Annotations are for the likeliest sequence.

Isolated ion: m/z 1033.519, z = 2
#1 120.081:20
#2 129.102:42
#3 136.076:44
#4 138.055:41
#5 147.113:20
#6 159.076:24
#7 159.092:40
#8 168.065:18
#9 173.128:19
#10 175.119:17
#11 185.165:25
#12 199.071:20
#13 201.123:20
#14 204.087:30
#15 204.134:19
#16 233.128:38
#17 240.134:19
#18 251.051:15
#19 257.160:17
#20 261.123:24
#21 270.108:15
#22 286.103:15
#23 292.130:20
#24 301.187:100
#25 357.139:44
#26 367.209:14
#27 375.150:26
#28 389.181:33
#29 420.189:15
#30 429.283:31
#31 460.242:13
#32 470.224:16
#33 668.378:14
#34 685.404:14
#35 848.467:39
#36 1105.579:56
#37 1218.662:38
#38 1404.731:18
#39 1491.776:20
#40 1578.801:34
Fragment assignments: 301.187 = y3, 1105.579 = y9, 136.076 = imm(Y), 357.139 = b4-H2O, 129.102 = y1-H2O, 159.092 = imm(W), 848.467 = y7, 1218.662 = y10, 1578.801 = y13, 429.283 = y4, 375.150 = b4, 159.076 = b2, 201.123 = int. SI, 292.130 = int. YQ, 147.113 = y1, 1491.776 = y12, 173.128 = int. SI-CO, 204.134 = y2, 1404.731 = y11, 257.160 = int. QK, 470.224 = b5-H2O, 420.189 = int. YQQ, 270.108 = b3-H2O, 668.378 = y6-NH3, 685.404 = y6
Assignment: ASQ[Deamidated]SISSWLAWYQQKPGK (prob. 0.98)
Mods: deamidation on Q3
Elemental formula: C95H140N24O28
Calculated mass: 2065.0269 Da
Intensity explained: 69%
Bond coverage: 13 of 17
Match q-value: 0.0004
From protein: Immunoglobulin kappa variable 1-5 (IGKV1-5, P01602)
Residues: 47-64
Taxon: Homo sapiens
Measured neutral mass: 2065.023 Da
Order not fixed by the main ion series: A1-S2, Q3-S4, A10-W11

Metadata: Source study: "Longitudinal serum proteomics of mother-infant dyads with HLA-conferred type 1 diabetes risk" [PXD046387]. Biological source: Homo sapiens. Sample details: material: cord blood serum; clinical group: HLA-conferred type 1 diabetes risk; time: birth. enzyme=trypsin. The mass spectrometer used was Q Exactive HF, with HCD as the fragmentation method.